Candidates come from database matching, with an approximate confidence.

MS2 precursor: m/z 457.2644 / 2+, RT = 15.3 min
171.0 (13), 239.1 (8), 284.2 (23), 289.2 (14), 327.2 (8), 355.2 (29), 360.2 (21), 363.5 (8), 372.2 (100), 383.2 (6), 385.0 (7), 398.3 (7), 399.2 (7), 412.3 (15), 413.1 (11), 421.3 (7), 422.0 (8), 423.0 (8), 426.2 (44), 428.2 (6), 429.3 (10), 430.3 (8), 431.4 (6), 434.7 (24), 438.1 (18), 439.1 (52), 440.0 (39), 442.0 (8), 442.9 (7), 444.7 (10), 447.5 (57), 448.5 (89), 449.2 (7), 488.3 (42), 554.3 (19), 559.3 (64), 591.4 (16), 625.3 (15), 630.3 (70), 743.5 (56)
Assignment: AVIAAQANR - firm
Mass error: +0.1 ppm
Bonds covered: 6 of 8
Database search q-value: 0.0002
Precursor neutral mass: 912.514 Da
Peak labels:
171.0 → b2
284.2 → b3
289.2 → y2
327.2 → a4
355.2 → b4
360.2 → y3
372.2 → y7^2+
398.3 → a5
426.2 → b5
448.5 → precursor-H2O^2+
488.3 → y4
554.3 → b6
559.3 → y5
625.3 → b7
630.3 → y6
743.5 → y7

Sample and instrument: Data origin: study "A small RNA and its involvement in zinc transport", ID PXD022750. The biological source of the sample is Haloferax volcanii. Conditions of this sample: strain: H66; genotype: wild type; material: cells; extract: cytosolic fraction; medium: Hv-Ca medium with uracil; time: exponential phase (OD650 0.6-0.74). The peptides result from digestion with trypsin. Mass spectrometer LTQ Orbitrap Velos, fragmentation CID. Fragment m/z values are accurate only to about 0.5.